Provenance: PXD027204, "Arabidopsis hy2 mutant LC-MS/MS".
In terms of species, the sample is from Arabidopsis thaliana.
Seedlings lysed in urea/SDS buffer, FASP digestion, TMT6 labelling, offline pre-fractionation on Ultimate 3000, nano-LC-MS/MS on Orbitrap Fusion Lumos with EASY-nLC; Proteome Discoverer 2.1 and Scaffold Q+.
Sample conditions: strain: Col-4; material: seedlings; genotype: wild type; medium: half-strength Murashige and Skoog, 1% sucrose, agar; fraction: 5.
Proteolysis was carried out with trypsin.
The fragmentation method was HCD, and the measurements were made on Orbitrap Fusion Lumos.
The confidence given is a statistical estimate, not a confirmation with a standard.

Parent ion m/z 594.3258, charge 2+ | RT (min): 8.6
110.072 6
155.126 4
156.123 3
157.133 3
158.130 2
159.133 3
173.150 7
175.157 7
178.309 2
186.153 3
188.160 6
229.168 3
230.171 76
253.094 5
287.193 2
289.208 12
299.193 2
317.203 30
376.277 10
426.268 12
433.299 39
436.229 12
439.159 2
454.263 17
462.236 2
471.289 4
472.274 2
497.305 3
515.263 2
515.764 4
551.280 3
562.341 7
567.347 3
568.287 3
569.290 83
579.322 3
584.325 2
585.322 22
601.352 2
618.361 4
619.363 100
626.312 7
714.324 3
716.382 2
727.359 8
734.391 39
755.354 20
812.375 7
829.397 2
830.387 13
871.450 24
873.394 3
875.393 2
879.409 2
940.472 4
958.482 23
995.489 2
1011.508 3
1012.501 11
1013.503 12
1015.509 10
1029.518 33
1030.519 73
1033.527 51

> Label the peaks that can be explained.
376.277 [y1], 433.299 [y2], 562.341 [y3], 619.363 [y4], 734.391 [y5], 871.450 [y6], 436.229 [y6(2+)], 317.203 [b1], 454.263 [b2], 569.290 [b3], 626.312 [b4], 755.354 [b5], 812.375 [b6], 601.352 [y4-H2O], 716.382 [y5-H2O], 551.280 [b3-H2O], 289.208 [a1], 426.268 [a2], 727.359 [a5], 585.322 [precursor-H2O(2+)], 253.094 [internal-HD], 439.159 [internal-HDGE], 110.072 [H immonium], 230.171 [whole tag]

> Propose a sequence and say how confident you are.
(tmt)-SHDGEGK(tmt) (prob. 0.99)

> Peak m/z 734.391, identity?
The peak at m/z 734.391 is assigned to y5, which represents the last 5 residues (DGEGK), charge 1+.

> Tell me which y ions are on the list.
y1, y2, y3, y4, y5 and y6.